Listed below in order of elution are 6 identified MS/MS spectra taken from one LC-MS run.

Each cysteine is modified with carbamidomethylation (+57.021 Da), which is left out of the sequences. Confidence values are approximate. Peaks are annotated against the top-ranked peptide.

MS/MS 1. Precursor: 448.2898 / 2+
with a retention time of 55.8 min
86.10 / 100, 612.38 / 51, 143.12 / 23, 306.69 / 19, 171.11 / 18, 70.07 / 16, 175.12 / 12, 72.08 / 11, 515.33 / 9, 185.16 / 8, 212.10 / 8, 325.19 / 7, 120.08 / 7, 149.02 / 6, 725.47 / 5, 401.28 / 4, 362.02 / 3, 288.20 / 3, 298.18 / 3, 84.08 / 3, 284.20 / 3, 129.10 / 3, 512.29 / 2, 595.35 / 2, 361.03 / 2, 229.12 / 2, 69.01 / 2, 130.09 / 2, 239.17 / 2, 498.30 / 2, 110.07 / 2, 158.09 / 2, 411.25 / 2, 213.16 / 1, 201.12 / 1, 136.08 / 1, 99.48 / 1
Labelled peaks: {"86.10": "imm. L/I", "612.38": "y5", "143.12": "a2", "306.69": "y5(2+)", "171.11": "b2", "70.07": "imm. P", "175.12": "y1", "515.33": "y4", "212.10": "internal PN", "325.19": "internal LPN", "725.47": "y6", "401.28": "y3", "288.20": "y2", "298.18": "y5-17(2+)", "284.20": "b3", "595.35": "y5-17", "498.30": "y4-17", "158.09": "y1-17"}
Peptide candidates:
1) GLLPNILR (99%)

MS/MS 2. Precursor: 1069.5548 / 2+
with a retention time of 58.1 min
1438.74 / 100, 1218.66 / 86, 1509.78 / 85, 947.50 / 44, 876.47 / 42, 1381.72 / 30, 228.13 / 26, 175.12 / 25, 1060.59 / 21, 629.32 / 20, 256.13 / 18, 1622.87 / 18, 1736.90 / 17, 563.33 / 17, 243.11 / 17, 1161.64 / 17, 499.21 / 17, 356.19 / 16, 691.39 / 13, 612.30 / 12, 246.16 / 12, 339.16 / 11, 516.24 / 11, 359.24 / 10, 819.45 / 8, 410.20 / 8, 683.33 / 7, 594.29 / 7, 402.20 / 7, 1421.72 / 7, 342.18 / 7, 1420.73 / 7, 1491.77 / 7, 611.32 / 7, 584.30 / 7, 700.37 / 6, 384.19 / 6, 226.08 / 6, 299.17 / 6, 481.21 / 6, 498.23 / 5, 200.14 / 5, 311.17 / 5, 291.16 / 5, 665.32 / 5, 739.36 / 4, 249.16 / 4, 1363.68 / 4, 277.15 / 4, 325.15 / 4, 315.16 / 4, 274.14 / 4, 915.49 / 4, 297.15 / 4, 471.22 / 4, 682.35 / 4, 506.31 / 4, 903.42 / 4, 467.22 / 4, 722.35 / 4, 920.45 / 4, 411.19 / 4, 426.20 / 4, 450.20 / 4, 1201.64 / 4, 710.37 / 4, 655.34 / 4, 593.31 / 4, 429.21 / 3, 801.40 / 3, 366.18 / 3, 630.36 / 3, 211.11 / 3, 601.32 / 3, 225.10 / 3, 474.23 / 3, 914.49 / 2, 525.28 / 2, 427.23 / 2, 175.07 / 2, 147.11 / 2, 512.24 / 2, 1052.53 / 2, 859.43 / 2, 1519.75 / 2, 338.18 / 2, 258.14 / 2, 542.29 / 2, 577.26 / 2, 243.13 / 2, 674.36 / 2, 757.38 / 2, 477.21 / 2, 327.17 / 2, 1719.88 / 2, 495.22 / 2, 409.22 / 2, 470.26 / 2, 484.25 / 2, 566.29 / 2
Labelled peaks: {"1438.74": "y14", "1218.66": "y12", "1509.78": "y15", "947.50": "y9", "876.47": "y8", "1381.72": "y13", "228.13": "internal VQ", "175.12": "y1", "1060.59": "y10", "629.32": "b6", "256.13": "b3-18", "1622.87": "y16", "1736.90": "y17", "563.33": "y5", "243.11": "internal QN", "1161.64": "y11", "499.21": "b5-17", "356.19": "internal QNL", "691.39": "y6", "612.30": "b6-17", "246.16": "y2", "516.24": "b5", "359.24": "y3", "819.45": "y7", "683.33": "b7-17", "402.20": "b4", "1421.72": "y14-17", "342.18": "internal VQN", "1420.73": "y14-18", "1491.77": "y15-18", "611.32": "b6-18", "700.37": "b7", "384.19": "b4-18", "299.17": "internal NLA", "498.23": "b5-18", "200.14": "internal VQ-28", "315.16": "internal SVQ", "274.14": "b3", "297.15": "internal SVQ-18", "682.35": "b7-18", "506.31": "y4", "903.42": "b9-17", "920.45": "b9", "1201.64": "y12-17", "429.21": "internal SVQN", "601.32": "y12-17(2+)", "427.23": "internal QNLA", "175.07": "b2", "674.36": "y6-17", "757.38": "b8", "1719.88": "y17-17"}
Peptide candidates:
1) SSVQNLAGYGTLAGQQGFLAR (99%)

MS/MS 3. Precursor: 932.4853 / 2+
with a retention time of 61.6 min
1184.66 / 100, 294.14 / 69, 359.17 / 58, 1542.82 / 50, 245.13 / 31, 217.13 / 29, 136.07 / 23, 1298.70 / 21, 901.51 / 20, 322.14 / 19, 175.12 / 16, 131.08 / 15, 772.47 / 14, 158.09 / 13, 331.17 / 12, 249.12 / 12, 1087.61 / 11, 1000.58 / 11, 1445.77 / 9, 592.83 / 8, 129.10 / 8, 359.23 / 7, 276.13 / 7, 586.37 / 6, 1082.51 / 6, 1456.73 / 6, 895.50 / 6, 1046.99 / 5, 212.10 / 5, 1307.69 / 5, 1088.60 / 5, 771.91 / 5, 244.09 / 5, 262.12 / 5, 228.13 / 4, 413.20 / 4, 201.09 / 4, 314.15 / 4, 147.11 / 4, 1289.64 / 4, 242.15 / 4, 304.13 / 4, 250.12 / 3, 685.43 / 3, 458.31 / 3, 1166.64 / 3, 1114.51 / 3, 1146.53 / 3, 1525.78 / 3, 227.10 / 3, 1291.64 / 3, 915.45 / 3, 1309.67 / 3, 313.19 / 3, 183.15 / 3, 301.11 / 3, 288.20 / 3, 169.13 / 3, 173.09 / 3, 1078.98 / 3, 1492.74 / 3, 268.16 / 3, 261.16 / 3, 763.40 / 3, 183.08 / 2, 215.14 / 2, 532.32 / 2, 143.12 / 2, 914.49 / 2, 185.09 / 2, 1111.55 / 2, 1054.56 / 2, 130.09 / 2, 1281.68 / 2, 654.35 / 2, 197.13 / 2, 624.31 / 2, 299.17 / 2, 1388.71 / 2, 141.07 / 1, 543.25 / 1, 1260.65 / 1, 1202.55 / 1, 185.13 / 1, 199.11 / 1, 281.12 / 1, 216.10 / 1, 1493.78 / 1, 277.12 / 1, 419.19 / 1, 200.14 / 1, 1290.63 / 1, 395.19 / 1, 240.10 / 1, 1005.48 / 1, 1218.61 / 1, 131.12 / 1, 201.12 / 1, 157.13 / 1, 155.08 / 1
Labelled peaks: {"136.07": "imm. Y", "175.12": "y1", "158.09": "y1-17", "1289.64": "y11", "313.19": "b3", "288.20": "y2", "532.32": "y4", "1388.71": "y12", "185.13": "b2", "1218.61": "y10", "157.13": "a2"}
Peptide candidates:
1) LAQYVAENDTNLPFLR (90%)

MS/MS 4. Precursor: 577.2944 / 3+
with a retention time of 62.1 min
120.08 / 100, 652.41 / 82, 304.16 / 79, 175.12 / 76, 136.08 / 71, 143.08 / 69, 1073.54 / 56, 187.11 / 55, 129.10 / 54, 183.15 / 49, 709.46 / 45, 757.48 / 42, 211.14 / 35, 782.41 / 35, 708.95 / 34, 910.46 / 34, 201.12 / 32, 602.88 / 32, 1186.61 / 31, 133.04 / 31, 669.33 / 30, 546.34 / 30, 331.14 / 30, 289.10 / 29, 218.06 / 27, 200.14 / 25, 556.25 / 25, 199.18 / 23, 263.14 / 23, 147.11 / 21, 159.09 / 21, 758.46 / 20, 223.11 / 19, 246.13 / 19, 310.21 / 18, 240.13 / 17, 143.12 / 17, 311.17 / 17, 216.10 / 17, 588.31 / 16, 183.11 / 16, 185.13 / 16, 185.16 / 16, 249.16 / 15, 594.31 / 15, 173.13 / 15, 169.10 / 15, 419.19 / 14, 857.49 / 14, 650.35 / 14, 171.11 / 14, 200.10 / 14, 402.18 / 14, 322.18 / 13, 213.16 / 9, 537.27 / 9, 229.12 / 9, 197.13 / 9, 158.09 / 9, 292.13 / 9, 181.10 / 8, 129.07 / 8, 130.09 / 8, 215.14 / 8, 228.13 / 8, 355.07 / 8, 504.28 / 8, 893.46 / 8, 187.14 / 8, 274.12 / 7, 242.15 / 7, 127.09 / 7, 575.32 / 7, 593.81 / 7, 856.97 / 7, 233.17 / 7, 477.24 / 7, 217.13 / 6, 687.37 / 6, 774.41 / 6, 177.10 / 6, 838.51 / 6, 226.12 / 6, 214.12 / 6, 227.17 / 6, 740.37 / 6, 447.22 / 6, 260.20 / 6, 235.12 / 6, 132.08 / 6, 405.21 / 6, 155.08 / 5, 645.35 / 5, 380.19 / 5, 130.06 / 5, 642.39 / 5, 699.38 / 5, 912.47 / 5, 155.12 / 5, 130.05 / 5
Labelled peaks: {"304.16": "y2", "175.12": "y1", "136.08": "imm. Y", "143.08": "b2", "1073.54": "y8", "782.41": "y6", "910.46": "y7", "1186.61": "y9", "133.04": "imm. C(cam)", "669.33": "y5", "331.14": "internal GCL", "289.10": "internal AGC", "556.25": "y4", "419.19": "y3", "650.35": "y10(2+)", "200.10": "internal AAG", "402.18": "internal AGCL", "537.27": "y8(2+)", "158.09": "y1-17", "893.46": "y7-17", "593.81": "y9(2+)", "214.12": "b3", "447.22": "y7-17(2+)", "405.21": "internal LYQ"}
Peptide candidates:
1) AAAGCLLYQLLHDER (99%)

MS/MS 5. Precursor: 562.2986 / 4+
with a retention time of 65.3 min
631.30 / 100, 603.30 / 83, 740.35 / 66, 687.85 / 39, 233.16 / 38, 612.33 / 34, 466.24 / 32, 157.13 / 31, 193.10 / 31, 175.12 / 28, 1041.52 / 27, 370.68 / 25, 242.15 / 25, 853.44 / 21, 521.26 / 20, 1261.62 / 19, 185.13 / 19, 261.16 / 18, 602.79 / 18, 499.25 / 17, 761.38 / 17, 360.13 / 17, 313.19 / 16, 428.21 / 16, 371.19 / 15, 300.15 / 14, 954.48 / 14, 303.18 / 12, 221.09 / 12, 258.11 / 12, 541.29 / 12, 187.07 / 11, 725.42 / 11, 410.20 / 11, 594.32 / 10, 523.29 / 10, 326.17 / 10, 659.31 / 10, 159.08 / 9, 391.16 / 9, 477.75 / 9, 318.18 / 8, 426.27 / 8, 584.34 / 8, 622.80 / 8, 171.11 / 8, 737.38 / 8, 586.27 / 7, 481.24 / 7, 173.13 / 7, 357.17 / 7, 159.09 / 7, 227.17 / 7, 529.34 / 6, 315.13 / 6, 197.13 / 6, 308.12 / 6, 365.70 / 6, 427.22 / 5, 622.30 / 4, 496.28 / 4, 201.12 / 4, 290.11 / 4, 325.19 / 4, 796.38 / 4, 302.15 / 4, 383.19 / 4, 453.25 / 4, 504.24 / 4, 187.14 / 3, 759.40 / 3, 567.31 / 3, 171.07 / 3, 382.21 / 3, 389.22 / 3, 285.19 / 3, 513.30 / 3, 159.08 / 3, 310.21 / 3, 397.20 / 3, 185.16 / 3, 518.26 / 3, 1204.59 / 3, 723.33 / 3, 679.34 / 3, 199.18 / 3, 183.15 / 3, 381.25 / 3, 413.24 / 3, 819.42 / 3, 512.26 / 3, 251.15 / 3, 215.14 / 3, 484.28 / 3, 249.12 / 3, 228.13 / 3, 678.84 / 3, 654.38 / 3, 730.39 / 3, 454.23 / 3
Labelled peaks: {"631.30": "y10(2+)", "603.30": "y4", "740.35": "y5", "687.85": "y11(2+)", "233.16": "internal IF-28", "612.33": "b7", "466.24": "y3", "157.13": "a2", "193.10": "internal GY-28", "175.12": "y1", "1041.52": "y8", "370.68": "y5(2+)", "242.15": "internal ALG", "853.44": "y6", "521.26": "y8(2+)", "1261.62": "y10", "185.13": "b2", "261.16": "internal IF", "602.79": "y9(2+)", "761.38": "y12(2+)", "313.19": "internal ALGA", "371.19": "b4", "300.15": "b3", "954.48": "y7", "303.18": "y2", "221.09": "internal GY", "258.11": "internal ADA", "541.29": "b6", "187.07": "internal AD", "725.42": "b8", "594.32": "b17(3+)", "523.29": "b6-18", "159.08": "internal AD-28", "477.75": "y7(2+)", "318.18": "internal FLG", "584.34": "a7", "622.80": "y10-17(2+)", "171.11": "internal LG", "586.27": "y4-17", "357.17": "internal DALG", "197.13": "internal TL-18", "308.12": "internal GYS", "427.22": "y6(2+)", "622.30": "y10-18(2+)", "290.11": "internal GYS-18", "302.15": "y4(2+)", "187.14": "internal TL-28", "389.22": "internal GAIF", "513.30": "a6", "1204.59": "y9", "723.33": "y5-17", "679.34": "y11-17(2+)", "512.26": "y8-18(2+)", "251.15": "internal LH", "215.14": "internal TL", "484.28": "b5", "678.84": "y11-18(2+)"}
Peptide candidates:
1) LADALGAIFLGYSTLHHYQR (99%)

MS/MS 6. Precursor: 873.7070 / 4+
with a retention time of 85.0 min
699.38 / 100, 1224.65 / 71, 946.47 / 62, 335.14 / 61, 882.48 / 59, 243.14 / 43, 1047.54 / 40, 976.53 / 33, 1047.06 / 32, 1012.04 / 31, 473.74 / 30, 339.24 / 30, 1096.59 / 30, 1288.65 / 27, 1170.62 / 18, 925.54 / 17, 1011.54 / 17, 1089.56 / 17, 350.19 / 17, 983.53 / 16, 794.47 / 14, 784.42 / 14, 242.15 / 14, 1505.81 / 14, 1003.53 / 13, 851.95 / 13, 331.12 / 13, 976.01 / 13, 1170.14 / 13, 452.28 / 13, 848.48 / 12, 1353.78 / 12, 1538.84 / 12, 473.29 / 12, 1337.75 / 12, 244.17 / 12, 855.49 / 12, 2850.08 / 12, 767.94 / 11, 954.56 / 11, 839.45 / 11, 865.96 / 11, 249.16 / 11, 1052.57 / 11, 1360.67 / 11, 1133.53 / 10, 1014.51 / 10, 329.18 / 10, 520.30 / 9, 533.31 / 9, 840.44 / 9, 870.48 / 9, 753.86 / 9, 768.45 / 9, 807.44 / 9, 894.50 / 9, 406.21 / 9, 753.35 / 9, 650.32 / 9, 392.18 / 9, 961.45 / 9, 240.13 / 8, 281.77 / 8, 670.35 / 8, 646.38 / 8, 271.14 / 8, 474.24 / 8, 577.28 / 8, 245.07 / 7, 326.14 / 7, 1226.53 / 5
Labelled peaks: {"699.38": "y6", "1224.65": "y11", "335.14": "b3", "1047.06": "y20(2+)", "1012.04": "y19(2+) isotope", "1096.59": "y21(2+)", "925.54": "y8", "1011.54": "y19(2+)", "350.19": "y6(2+)", "242.15": "internal VAA", "331.12": "internal NTD", "976.01": "y18(2+)", "1170.14": "y22(2+)", "1538.84": "y14", "473.29": "y4", "392.18": "internal DYI", "271.14": "internal GNV"}
Peptide candidates:
1) YGNVNTDYILFVAAGAFHSVKPSDLLPELQGR (90%)

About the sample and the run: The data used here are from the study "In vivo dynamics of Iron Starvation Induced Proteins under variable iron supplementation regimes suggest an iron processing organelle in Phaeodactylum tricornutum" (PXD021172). The sample comes from Phaeodactylum tricornutum. Sample conditions: material: cells. Proteolysis was carried out with trypsin. Recorded on Q Exactive Plus.